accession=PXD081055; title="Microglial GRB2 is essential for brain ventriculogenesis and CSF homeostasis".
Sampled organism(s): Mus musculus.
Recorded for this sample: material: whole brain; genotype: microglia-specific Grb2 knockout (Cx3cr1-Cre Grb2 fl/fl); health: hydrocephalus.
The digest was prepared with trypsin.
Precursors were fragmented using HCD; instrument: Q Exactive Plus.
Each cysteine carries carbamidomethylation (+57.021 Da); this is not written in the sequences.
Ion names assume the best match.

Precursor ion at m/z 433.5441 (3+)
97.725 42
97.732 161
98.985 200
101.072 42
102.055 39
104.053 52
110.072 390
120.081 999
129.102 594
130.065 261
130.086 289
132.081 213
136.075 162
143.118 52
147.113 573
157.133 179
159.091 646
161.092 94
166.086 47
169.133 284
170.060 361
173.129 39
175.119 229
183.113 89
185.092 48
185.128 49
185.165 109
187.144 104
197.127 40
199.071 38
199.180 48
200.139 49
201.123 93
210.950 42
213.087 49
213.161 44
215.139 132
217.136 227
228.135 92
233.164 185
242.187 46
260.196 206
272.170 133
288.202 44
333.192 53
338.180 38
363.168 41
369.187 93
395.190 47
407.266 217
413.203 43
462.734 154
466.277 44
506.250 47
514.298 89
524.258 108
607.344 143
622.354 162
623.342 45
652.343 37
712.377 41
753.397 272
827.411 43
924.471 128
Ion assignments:
* 147.113 = y1
* 333.192 = y2
* 712.377 = y5
* 827.411 = y6
* 924.471 = y7
* 462.734 = y7++
* 506.250 = y8++
* 129.102 = y1-H2O
* 130.086 = y1-NH3
* 102.055 = imm E
* 110.072 = imm H
* 159.091 = imm W
Rank 1: WTSPDHELWK (firm, 99%)
Chemical formula: C61H83N15O17 | Theoretical neutral mass: 1297.6091 Da | Precursor mass error: +1.0 ppm | Share of listed intensity explained: 31% | Bond coverage: 6 of 9 | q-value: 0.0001 | Taxon: Mus musculus | Neutral mass: 1297.610 Da | Order taken from the database: W1-T2, H6-L8